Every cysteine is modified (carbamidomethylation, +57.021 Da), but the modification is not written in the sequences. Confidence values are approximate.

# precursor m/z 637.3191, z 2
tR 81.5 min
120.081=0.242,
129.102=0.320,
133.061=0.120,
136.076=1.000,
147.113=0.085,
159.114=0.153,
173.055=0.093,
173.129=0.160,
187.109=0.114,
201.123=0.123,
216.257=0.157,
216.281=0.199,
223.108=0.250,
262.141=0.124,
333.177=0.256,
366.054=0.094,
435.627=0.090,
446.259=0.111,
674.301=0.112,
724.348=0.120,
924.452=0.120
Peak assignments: {"y1": 147.113, "y2": 262.141, "y3": 333.177, "y4": 446.259, "y6": 724.348, "y8": 924.452, "b2": 187.109, "y1-H2O": 129.102, "a2": 159.114, "internal-SL-CO": 173.129, "internal-SL": 201.123, "imm(Y)": 136.076}
Top candidate: VSYSLYDIADK (almost certain, 99%)
Formula: C58H88N12O20
Intensity explained: 66%
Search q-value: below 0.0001
From protein: Glutamate decarboxylase (gadB, B4EWN7)
Measured neutral mass: 1272.624 Da

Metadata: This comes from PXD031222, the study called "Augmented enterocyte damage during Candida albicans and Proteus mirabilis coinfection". Species in the dataset: Candida albicans and Proteus mirabilis HI4320. Conditions of this sample: strain: HI4320; medium: KBM cell culture medium; treatment: none (unconditioned medium); time: 5 h. Proteins were cut into peptides with trypsin. Note that the instrument was Q Exactive HF.